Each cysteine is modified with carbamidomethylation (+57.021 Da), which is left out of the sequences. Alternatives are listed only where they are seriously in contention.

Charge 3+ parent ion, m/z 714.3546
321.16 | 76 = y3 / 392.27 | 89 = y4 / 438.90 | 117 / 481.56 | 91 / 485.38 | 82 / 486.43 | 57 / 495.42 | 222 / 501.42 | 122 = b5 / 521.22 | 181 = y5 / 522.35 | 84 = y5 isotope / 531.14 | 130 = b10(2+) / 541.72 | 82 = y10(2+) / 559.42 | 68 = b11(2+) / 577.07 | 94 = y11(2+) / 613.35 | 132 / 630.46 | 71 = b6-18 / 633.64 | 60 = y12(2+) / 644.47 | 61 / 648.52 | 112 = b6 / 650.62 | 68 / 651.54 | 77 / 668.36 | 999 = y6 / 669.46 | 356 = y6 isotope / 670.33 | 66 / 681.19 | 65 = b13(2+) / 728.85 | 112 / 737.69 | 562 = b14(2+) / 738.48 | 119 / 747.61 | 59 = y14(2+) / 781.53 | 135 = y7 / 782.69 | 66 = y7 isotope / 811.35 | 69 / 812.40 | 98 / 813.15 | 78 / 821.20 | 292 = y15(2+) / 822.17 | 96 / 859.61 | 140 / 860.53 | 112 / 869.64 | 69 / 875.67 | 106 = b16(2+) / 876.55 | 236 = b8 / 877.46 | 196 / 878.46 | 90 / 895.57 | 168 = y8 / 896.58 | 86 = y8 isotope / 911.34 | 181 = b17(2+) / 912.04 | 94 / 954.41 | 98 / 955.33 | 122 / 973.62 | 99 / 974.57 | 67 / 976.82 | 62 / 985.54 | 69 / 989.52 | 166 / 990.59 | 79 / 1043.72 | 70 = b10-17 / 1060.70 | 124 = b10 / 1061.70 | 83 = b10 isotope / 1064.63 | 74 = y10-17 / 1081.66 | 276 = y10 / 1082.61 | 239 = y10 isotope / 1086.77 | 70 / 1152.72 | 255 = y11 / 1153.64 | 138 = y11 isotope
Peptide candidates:
* TASQIFNNLAGENIFEASSK (very high, 99%)
Chemical formula: C93H145N25O33 | Precursor error: -0.8 ppm | Share of listed intensity explained: 65% | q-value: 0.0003 | Protein match: Uncharacterized protein (mhp107, Q601U4) | Location: 639-658 | Organism: Mesomycoplasma hyopneumoniae

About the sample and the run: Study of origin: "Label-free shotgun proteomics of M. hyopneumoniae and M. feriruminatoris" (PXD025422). The study covers Mesomycoplasma hyopneumoniae 232 and Mycoplasma feriruminatoris. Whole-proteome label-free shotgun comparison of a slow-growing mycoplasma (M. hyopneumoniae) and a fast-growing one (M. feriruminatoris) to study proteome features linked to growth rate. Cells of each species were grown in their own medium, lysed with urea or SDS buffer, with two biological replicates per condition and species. Conditions of this sample: strain: 232; material: cells; medium: Hayflick medium without glucose with 0.5% sodium pyruvate; time: 48 h growth. The proteins underwent trypsin digestion. Spectra from LTQ Orbitrap Velos, fragmentation method CID. The fragment scans are low resolution (about ±0.5 m/z).